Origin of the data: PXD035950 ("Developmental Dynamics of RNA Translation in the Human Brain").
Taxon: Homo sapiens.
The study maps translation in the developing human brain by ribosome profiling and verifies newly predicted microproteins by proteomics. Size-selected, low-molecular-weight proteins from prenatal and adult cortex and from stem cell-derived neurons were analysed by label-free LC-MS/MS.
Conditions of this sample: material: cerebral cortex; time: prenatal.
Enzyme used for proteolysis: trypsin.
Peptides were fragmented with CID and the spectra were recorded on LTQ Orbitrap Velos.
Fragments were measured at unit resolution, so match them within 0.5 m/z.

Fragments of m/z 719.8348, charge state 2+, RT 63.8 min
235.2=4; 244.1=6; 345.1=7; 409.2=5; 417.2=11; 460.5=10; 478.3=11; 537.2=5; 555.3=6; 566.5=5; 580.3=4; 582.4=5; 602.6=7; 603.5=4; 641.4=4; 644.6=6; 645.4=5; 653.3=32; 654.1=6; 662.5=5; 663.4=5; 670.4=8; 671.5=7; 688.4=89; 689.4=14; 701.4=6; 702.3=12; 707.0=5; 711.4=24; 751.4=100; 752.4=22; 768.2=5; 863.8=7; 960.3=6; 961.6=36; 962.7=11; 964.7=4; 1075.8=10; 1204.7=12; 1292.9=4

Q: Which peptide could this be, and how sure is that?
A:
#1 FRFDGQPINETD (very strong, 99%)

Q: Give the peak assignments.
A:
mz,ion
235.2,y2
478.3,y4
688.4,y6
566.5,b4
751.4,b6
961.6,b8
1075.8,b9
1204.7,b10
653.3,b11++
670.4,y6-H2O
689.4,y6 iso1
752.4,b6 iso1
962.7,b8 iso1

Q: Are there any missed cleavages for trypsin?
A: The peptide has 1, after R2.